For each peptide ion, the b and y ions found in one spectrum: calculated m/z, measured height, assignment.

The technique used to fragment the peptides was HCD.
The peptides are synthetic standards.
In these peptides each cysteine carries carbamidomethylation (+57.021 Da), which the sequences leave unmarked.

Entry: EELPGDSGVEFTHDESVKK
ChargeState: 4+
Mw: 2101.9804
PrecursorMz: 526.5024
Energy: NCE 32
moz: [147.113, 259.092, 275.208, 372.177, 421.722, 440.226, 472.246, 488.244, 545.780, 577.944, 590.351, 610.301, 659.836, 688.346, 705.378, 731.862, 785.331, 817.886, 842.437, 866.413, 943.484]
RelativeIntensity: [47.3, 32.6, 20.5, 19.5, 26.8, 14.8, 28.9, 7.7, 51.1, 91.9, 11.8, 100.0, 31.8, 48.4, 16.3, 24.6, 17.0, 22.3, 19.1, 7.4, 20.2]
ion: ["y1", "b2", "y2", "b3", "y7^2+", "y11^3+", "y8^2+", "y13^3+", "y9^2+", "y16^3+", "y5", "y10^2+", "y11^2+", "y12^2+", "y6", "y13^2+", "b8", "y15^2+", "y7", "y16^2+", "y8"]

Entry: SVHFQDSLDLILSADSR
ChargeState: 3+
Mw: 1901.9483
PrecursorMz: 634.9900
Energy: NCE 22
moz: [175.119, 262.151, 324.669, 377.178, 381.211, 448.215, 457.722, 495.267, 515.235, 535.247, 571.777, 628.320, 648.331, 684.862, 728.378, 761.415, 801.353, 874.499, 914.437, 989.526, 1029.464, 1142.548, 1255.632]
RelativeIntensity: [1.1, 9.5, 12.9, 10.4, 4.1, 27.4, 1.1, 0.9, 21.2, 87.9, 52.5, 50.5, 100.0, 14.6, 5.8, 20.4, 1.6, 3.5, 1.6, 4.2, 31.2, 51.6, 17.4]
ion: ["y1", "y2", "y6^2+", "y3", "y7^2+", "y4", "b8^2+", "y9^2+", "b9^2+", "y5", "b10^2+", "b11^2+", "y6", "b12^2+", "b13^2+", "y7", "b7", "y8", "b8", "y9", "b9", "b10", "b11"]

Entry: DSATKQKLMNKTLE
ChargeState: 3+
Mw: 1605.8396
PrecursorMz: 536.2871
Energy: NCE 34
moz: [148.060, 203.066, 261.145, 274.103, 362.192, 368.189, 375.151, 436.745, 488.778, 490.287, 502.266, 503.246, 552.808, 604.330, 616.855, 623.335, 631.305, 667.379, 673.858, 702.898, 730.401, 735.371, 746.414, 759.400, 848.455, 872.484, 976.550, 1117.567]
RelativeIntensity: [100.0, 35.8, 21.6, 6.4, 4.5, 2.4, 10.4, 13.4, 5.1, 11.6, 4.7, 2.7, 4.4, 25.3, 19.8, 15.7, 11.8, 29.2, 16.8, 29.0, 10.9, 25.6, 4.6, 8.6, 8.7, 2.7, 6.3, 2.2]
ion: ["y1", "b2", "y2", "b3", "y3", "y6^2+", "b4", "b8^2+", "y8^2+", "y4", "b9^2+", "b5", "y9^2+", "y5", "y10^2+", "b11^2+", "b6", "y11^2+", "b12^2+", "y12^2+", "b13^2+", "y6", "y13^2+", "b7", "y7", "b8", "y8", "b10"]

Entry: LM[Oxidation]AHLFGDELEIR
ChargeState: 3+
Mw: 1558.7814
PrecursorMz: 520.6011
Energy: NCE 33
moz: [175.119, 235.115, 261.127, 265.668, 288.203, 291.657, 332.164, 365.191, 387.703, 393.702, 417.246, 451.215, 469.223, 489.748, 515.737, 530.330, 546.290, 572.279, 582.307, 614.820, 650.338, 659.372, 723.856, 729.375, 774.399, 786.397, 831.421, 901.424, 978.489, 1030.466, 1091.573, 1143.550, 1228.632, 1272.593, 1299.669]
RelativeIntensity: [37.1, 5.0, 12.2, 8.4, 96.3, 7.6, 5.5, 2.8, 0.5, 2.3, 100.0, 20.9, 60.1, 1.9, 5.6, 81.5, 0.3, 0.8, 31.3, 15.4, 8.0, 38.9, 23.7, 7.6, 17.2, 3.9, 59.1, 15.7, 31.4, 16.5, 15.4, 1.1, 1.1, 0.4, 0.3]
ion: ["y1", "b4^2+", "b2", "y4^2+", "y2", "b5^2+", "b3", "b6^2+", "y6^2+", "b7^2+", "y3", "b8^2+", "b4", "y8^2+", "b9^2+", "y4", "y9^2+", "b10^2+", "b5", "y10^2+", "y11^2+", "y5", "y12^2+", "b6", "y6", "b7", "y7", "b8", "y8", "b9", "y9", "b10", "y10", "b11", "y11"]

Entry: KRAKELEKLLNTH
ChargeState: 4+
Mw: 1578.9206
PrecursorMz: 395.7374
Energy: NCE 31
moz: [156.077, 178.624, 242.629, 242.671, 257.124, 285.203, 299.171, 307.193, 323.191, 328.538, 356.240, 363.219, 363.735, 366.233, 371.167, 403.927, 427.740, 428.256, 475.624, 484.251, 484.616, 492.303, 548.846, 597.336, 605.388, 613.378, 662.409, 725.430, 726.462, 854.473, 855.505]
RelativeIntensity: [100.0, 1.0, 7.0, 3.1, 39.8, 2.8, 9.7, 7.6, 3.8, 2.1, 24.2, 12.4, 10.1, 12.0, 61.4, 2.4, 7.8, 25.2, 1.4, 68.8, 5.7, 40.3, 10.7, 25.1, 2.1, 7.6, 1.3, 6.6, 6.1, 2.6, 17.0]
ion: ["y1", "b3^2+", "y4^2+", "b4^2+", "y2", "b2", "y5^2+", "b5^2+", "y8^3+", "b8^3+", "b3", "y6^2+", "b6^2+", "b9^3+", "y3", "b10^3+", "y7^2+", "b7^2+", "b12^3+", "y4", "y12^3+", "b8^2+", "b9^2+", "y5", "b10^2+", "b5", "b11^2+", "y6", "b6", "y7", "b7"]

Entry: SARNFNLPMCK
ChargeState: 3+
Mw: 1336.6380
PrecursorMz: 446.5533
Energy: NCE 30
moz: [147.113, 159.076, 215.114, 268.122, 307.143, 345.670, 402.212, 429.220, 438.184, 535.237, 576.289, 648.321, 690.332, 803.416]
RelativeIntensity: [11.1, 3.0, 1.6, 28.7, 51.1, 9.4, 4.0, 8.6, 25.6, 100.0, 16.8, 6.0, 88.0, 8.1]
ion: ["y1", "b2", "b4^2+", "y4^2+", "y2", "b6^2+", "b7^2+", "b4", "y3", "y4", "b5", "y5", "b6", "b7"]

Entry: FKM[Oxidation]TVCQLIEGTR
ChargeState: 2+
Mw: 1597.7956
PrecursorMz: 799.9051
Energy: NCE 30
moz: [175.119, 276.167, 276.171, 333.188, 423.206, 462.231, 524.254, 575.315, 623.322, 662.323, 662.325, 688.399, 726.371, 816.457, 976.488, 1075.556, 1137.579, 1176.604, 1323.640, 1323.644]
RelativeIntensity: [14.5, 62.6, 62.6, 32.4, 14.6, 30.8, 7.0, 21.5, 11.4, 5.7, 5.7, 18.6, 21.9, 21.4, 100.0, 33.3, 6.9, 68.5, 36.9, 36.9]
ion: ["y1", "y2", "b2", "y3", "b3", "y4", "b4", "y5", "b5", "y11^2+", "b11^2+", "y6", "y12^2+", "y7", "y8", "y9", "b9", "y10", "y11", "b11"]

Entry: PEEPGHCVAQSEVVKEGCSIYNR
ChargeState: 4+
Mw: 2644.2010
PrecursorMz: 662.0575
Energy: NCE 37
moz: [175.119, 227.103, 289.162, 324.143, 356.145, 404.158, 452.225, 453.692, 489.211, 510.219, 553.240, 563.769, 565.309, 596.756, 613.303, 647.278, 661.278, 662.838, 727.359, 760.346, 764.028, 770.875, 807.309, 812.372, 834.904, 869.393, 906.377, 919.957, 977.415, 998.436, 999.972, 1126.531, 1145.539, 1225.599, 1324.668]
RelativeIntensity: [22.2, 60.4, 7.4, 14.0, 35.0, 45.8, 24.0, 15.9, 6.5, 11.5, 11.3, 32.8, 13.4, 6.9, 12.6, 25.0, 5.6, 29.3, 6.5, 10.8, 13.9, 16.5, 12.5, 15.8, 7.1, 94.0, 6.1, 9.2, 5.7, 100.0, 6.6, 61.0, 7.7, 36.1, 12.5]
ion: ["y1", "b2", "y2", "b6^2+", "b3", "b7^2+", "y3", "b8^2+", "b9^2+", "b5", "b10^2+", "y9^2+", "y4", "b11^2+", "y10^2+", "b6", "b12^2+", "y11^2+", "y12^2+", "b14^2+", "y20^3+", "y13^2+", "b7", "y6", "y14^2+", "y7", "b8", "y16^2+", "b9", "y8", "y17^2+", "y9", "y20^2+", "y10", "y11"]

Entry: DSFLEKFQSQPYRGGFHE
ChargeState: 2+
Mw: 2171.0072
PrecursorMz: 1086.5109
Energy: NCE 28
moz: [285.119, 350.135, 432.188, 463.219, 489.209, 546.231, 592.261, 702.332, 720.356, 726.836, 790.884, 855.405, 865.395, 867.425, 911.947, 944.455, 962.448, 985.481, 995.483, 1012.984, 1028.997, 1082.515, 1090.506, 1177.538, 1210.574, 1305.597, 1452.666]
RelativeIntensity: [35.5, 32.3, 7.4, 28.8, 4.7, 18.0, 23.6, 11.0, 4.5, 5.2, 53.7, 24.8, 3.6, 29.6, 25.6, 8.9, 90.5, 17.7, 18.9, 100.0, 71.9, 8.1, 17.6, 44.8, 11.0, 24.2, 19.0]
ion: ["y2", "b3", "y3", "b4", "y4", "y5", "b5", "y6", "b6", "y12^2+", "y13^2+", "y14^2+", "y7", "b7", "y15^2+", "b16^2+", "y8", "y16^2+", "b8", "b17^2+", "y17^2+", "b9", "y9", "y10", "b10", "y11", "y12"]

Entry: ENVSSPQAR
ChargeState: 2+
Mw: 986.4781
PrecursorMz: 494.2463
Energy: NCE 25
moz: [175.119, 236.137, 244.093, 246.156, 279.653, 343.161, 372.704, 430.193, 471.267, 517.225, 558.299, 645.331, 744.400]
RelativeIntensity: [2.6, 3.7, 38.2, 6.0, 2.5, 10.6, 2.0, 1.8, 58.7, 1.9, 41.6, 100.0, 26.0]
ion: ["y1", "y4^2+", "b2", "y2", "y5^2+", "b3", "y7^2+", "b4", "y4", "b5", "y5", "y6", "y7"]

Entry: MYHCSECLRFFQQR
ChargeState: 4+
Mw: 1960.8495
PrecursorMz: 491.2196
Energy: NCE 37
moz: [175.119, 303.178, 431.236, 432.170, 441.241, 497.783, 556.589, 577.798, 578.305, 592.201, 610.944, 619.249, 642.319, 679.233, 685.835, 692.783, 725.373, 765.851, 834.380]
RelativeIntensity: [30.7, 13.5, 16.6, 10.7, 10.9, 24.4, 29.7, 55.7, 50.5, 1.8, 1.7, 4.0, 19.1, 1.6, 39.4, 0.9, 26.4, 100.0, 5.0]
ion: ["y1", "y2", "y3", "b3", "y6^2+", "y7^2+", "y12^3+", "y8^2+", "y4", "b4", "y13^3+", "b9^2+", "y9^2+", "b5", "y10^2+", "b10^2+", "y5", "y11^2+", "y12^2+"]

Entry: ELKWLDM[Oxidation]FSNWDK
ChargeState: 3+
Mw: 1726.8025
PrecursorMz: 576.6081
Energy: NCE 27
moz: [147.113, 243.134, 262.140, 325.151, 398.685, 448.219, 466.731, 472.203, 529.716, 557.308, 562.262, 649.294, 670.392, 679.298, 743.345, 785.419, 796.362, 799.887, 932.455, 943.398, 1058.425]
RelativeIntensity: [10.8, 2.4, 12.6, 3.6, 9.0, 11.0, 1.9, 15.8, 8.6, 2.0, 32.6, 100.0, 1.9, 4.7, 33.2, 6.6, 83.2, 6.1, 4.7, 11.3, 4.9]
ion: ["y1", "b2", "y2", "y5^2+", "y6^2+", "y3", "b7^2+", "y7^2+", "y8^2+", "b4", "y4", "y5", "b5", "y10^2+", "y11^2+", "b6", "y6", "y12^2+", "b7", "y7", "y8"]

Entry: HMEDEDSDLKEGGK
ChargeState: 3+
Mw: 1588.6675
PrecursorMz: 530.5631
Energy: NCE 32
moz: [147.113, 204.134, 259.650, 261.156, 269.107, 316.192, 321.613, 373.706, 379.127, 390.198, 398.149, 417.222, 422.643, 474.735, 513.176, 518.293, 539.257, 596.770, 631.377, 642.219, 661.291, 665.267, 693.778, 722.288, 726.812, 746.404, 757.246, 833.436, 844.278, 948.463, 959.305, 1072.389, 1077.506, 1192.533, 1321.575]
RelativeIntensity: [20.1, 12.5, 9.5, 57.6, 83.5, 100.0, 3.7, 14.9, 3.7, 79.9, 17.9, 87.3, 2.3, 18.7, 66.3, 92.7, 11.2, 18.7, 57.2, 61.1, 35.1, 15.5, 3.9, 4.5, 41.9, 41.2, 91.2, 35.1, 11.8, 19.9, 84.3, 21.3, 6.6, 13.0, 2.7]
ion: ["y1", "y2", "y5^2+", "y3", "b2", "y6^2+", "b5^2+", "y7^2+", "b6^2+", "y4", "b3", "y8^2+", "b7^2+", "y9^2+", "b4", "y5", "y10^2+", "y11^2+", "y6", "b5", "y12^2+", "b11^2+", "b12^2+", "b13^2+", "y13^2+", "y7", "b6", "y8", "b7", "y9", "b8", "b9", "y10", "y11", "y12"]